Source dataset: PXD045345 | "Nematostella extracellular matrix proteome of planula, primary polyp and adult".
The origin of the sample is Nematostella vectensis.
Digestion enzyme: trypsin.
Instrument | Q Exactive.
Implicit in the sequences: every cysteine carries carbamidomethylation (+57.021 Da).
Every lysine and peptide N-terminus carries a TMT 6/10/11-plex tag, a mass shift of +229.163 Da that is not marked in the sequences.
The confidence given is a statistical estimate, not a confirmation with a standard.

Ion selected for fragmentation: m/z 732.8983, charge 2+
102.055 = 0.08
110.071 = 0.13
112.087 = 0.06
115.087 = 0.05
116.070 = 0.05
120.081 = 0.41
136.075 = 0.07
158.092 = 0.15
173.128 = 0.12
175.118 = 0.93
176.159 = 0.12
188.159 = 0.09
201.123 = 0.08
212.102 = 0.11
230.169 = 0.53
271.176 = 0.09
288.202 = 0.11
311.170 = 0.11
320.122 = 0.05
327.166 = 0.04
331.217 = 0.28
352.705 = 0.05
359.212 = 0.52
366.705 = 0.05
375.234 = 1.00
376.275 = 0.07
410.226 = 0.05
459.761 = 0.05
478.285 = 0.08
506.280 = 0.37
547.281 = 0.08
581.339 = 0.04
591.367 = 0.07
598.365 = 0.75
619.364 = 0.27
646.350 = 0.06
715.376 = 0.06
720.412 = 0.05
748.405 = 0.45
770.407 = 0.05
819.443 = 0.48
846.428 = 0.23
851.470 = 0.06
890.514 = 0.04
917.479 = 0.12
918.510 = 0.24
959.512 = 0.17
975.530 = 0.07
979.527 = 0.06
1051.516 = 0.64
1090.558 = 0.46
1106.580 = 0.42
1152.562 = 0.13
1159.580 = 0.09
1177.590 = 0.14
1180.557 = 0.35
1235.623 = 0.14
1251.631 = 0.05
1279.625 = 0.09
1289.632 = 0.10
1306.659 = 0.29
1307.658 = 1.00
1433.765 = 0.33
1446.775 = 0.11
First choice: EFIEAVGDSIR
Match confidence: 0.99
Alternative assignments: none
Modifications: only the fixed ones
Formula: C62[13C]4H106N15[15N]O21
Monoisotopic mass: 1463.7823 Da
Mass error: -0.2 ppm
Matched intensity: 60%
Backbone bonds with an ion: 10 of 10
Neutral mass: 1463.782 Da
Interpreted peaks:
102.055 = 0.08 E immonium
110.071 = 0.13 n/a
112.087 = 0.06 R-NH3 immonium
115.087 = 0.05 n/a
116.070 = 0.05 n/a
120.081 = 0.41 F immonium
136.075 = 0.07 n/a
158.092 = 0.15 y_1-NH3
173.128 = 0.12 internal SI-CO
175.118 = 0.93 y_1
176.159 = 0.12 n/a
188.159 = 0.09 n/a
201.123 = 0.08 internal SI
212.102 = 0.11 n/a
230.169 = 0.53 cleaved tag
271.176 = 0.09 y_2-NH3
288.202 = 0.11 y_2
311.170 = 0.11 n/a
320.122 = 0.05 n/a
327.166 = 0.04 n/a
331.217 = 0.28 a_1
352.705 = 0.05 n/a
359.212 = 0.52 b_1
366.705 = 0.05 n/a
375.234 = 1.00 y_3
376.275 = 0.07 n/a
410.226 = 0.05 n/a
459.761 = 0.05 n/a
478.285 = 0.08 a_2
506.280 = 0.37 b_2
547.281 = 0.08 y_5
581.339 = 0.04 n/a
591.367 = 0.07 a_3
598.365 = 0.75 n/a
619.364 = 0.27 b_3
646.350 = 0.06 y_6
715.376 = 0.06 n/a
720.412 = 0.05 a_4
748.405 = 0.45 b_4
770.407 = 0.05 n/a
819.443 = 0.48 b_5
846.428 = 0.23 y_8
851.470 = 0.06 n/a
890.514 = 0.04 a_6
917.479 = 0.12 n/a
918.510 = 0.24 b_6
959.512 = 0.17 y_9
975.530 = 0.07 b_7
979.527 = 0.06 n/a
1051.516 = 0.64 n/a
1090.558 = 0.46 b_8
1106.580 = 0.42 y_10
1152.562 = 0.13 n/a
1159.580 = 0.09 b_9-H2O
1177.590 = 0.14 b_9
1180.557 = 0.35 n/a
1235.623 = 0.14 n/a
1251.631 = 0.05 n/a
1279.625 = 0.09 n/a
1289.632 = 0.10 n/a
1306.659 = 0.29 n/a
1307.658 = 1.00 n/a
1433.765 = 0.33 n/a
1446.775 = 0.11 n/a